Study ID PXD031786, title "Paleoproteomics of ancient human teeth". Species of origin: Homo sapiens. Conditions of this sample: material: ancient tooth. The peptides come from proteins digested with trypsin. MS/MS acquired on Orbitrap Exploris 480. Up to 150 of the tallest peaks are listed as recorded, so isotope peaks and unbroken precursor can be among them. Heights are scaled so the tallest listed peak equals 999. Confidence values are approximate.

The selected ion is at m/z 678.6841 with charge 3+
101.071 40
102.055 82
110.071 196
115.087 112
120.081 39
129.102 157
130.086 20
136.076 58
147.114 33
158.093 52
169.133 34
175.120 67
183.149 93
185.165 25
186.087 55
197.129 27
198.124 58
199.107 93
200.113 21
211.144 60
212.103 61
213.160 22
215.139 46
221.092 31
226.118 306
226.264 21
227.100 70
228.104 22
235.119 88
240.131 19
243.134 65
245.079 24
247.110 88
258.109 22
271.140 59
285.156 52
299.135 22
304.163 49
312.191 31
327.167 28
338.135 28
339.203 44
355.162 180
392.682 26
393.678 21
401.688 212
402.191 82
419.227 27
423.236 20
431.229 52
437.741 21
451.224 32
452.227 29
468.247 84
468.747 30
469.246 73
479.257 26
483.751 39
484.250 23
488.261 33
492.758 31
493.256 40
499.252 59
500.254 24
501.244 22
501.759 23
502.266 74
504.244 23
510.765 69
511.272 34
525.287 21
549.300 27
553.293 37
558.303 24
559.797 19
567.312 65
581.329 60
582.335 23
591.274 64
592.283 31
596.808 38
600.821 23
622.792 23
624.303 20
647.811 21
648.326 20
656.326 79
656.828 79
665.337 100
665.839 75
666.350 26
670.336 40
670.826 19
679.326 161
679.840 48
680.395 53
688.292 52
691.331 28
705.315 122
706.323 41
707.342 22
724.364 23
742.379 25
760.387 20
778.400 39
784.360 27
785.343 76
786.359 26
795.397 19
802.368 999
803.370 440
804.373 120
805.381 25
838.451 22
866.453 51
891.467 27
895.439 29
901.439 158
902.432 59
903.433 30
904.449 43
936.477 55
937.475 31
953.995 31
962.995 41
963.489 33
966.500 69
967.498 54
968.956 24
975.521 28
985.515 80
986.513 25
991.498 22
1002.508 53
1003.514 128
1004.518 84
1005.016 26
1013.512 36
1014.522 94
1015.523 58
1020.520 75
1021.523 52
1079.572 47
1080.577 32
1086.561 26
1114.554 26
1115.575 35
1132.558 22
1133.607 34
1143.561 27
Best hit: YK[+162.0528]VPQLEIVPNSAEER 0.85
Molecular formula: C89H144N22O32; Monoisotopic mass: 2033.0317 Da; Explained intensity: 53%; Backbone bonds with an ion: 11 of 15; Species: Bos taurus; Precursor neutral mass: 2033.030 Da; Order not shown by the fragments: Y1-V3, P4-Q5, A13-E14
Ion assignments: 101.071: imm. Q; 102.055: imm. E; 136.076: imm. Y; 158.093: y1-NH3; 169.133: int VP-CO; 175.120: y1; 185.165: int IV-CO; 197.129: int VP; 198.124: int PQ-CO; 212.103: int PN; 213.160: int IV; 215.139: int LE-CO; 226.118: int PQ; 243.134: int LE; 299.135: int PNS; 304.163: y2; 339.203: int PQL; 392.682: y7-H2O^2; 401.688: y7^2; 402.191: y7^2 isotope; 451.224: y8^2; 468.247: int PQLE; 499.252: y9-NH3^2; 501.759: b7-H2O^2; 504.244: y4; 510.765: b7^2; 525.287: a3; 553.293: b3; 558.303: b8-H2O^2; 567.312: b8^2; 581.329: int PQLEI; 582.335: int PQLEI isotope; 591.274: y5; 680.395: int PQLEIV; 688.292: y6-NH3; 705.315: y6; 706.323: y6 isotope; 760.387: b5-H2O; 778.400: b5; 784.360: y7-H2O; 785.343: y7-NH3; 802.368: y7; 803.370: y7 isotope; 804.373: y7 2nd isotope; 805.381: y7 3rd isotope; 891.467: b6; 901.439: y8; 1002.508: b7-H2O; 1003.514: b7-NH3; 1004.518: b7-NH3 isotope; 1014.522: y9; 1015.523: y9 isotope; 1020.520: b7; 1021.523: b7 isotope; 1133.607: b8; 1143.561: y10